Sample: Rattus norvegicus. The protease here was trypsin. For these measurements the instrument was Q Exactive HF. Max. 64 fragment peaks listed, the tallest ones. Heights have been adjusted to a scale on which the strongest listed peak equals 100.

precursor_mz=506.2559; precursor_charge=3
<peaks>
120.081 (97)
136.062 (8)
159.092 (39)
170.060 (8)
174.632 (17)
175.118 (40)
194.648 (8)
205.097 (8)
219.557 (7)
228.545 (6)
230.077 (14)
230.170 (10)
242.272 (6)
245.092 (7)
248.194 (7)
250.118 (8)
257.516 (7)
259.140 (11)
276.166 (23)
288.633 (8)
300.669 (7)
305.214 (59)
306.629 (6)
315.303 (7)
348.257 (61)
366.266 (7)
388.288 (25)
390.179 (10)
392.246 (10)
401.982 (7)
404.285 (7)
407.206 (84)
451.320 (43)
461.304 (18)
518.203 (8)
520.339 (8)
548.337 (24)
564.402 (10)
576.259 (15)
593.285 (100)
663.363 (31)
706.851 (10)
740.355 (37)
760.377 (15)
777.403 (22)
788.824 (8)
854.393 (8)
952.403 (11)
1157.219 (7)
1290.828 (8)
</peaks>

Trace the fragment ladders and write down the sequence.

A precursor at m/z 506.2559 with charge 3+ means a neutral mass of 1515.746 Da.

We read the y series from the C-terminus, starting from water plus a proton (19.018):
y1 175.118: +156.100 = R
y2 276.166: +101.048 = T
y3 407.206: +131.040 = M
y4 593.285: +186.079 = W
y5 740.355: +147.070 = F
y6 854.393: +114.038 = N
Last y ion to MH+: 662.36 = an unassigned stretch

b series read N-terminus first; origin at a proton (1.007):
b2 548.337: +547.330 = a gap, perhaps D + K(+304.21)
b3 663.363: +115.026 = D
b4 777.403: +114.040 = N

So far the sequence reads <547.330>DNFWMTR, with masses in place of the unread parts.

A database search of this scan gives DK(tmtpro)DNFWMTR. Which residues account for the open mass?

DK(tmtpro) weighs 547.329, for the gap of 547.330.
The whole peptide comes to 1515.746 Da, against 1515.746 measured.

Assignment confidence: 99%
Marked peaks: 120.08 imm F, 159.09 imm W, 175.12 y1, 230.08 int. DN, 259.14 y2-NH3, 276.17 y2, 288.63 y4-NH3 2+, 305.21 whole tag, 390.18 y3-NH3, 407.21 y3, 520.34 a2, 548.34 b2, 576.26 y4-NH3, 593.29 y4, 663.36 b3, 740.36 y5, 760.38 b4-NH3, 777.40 b4, 854.39 y6, 952.40 y7-NH3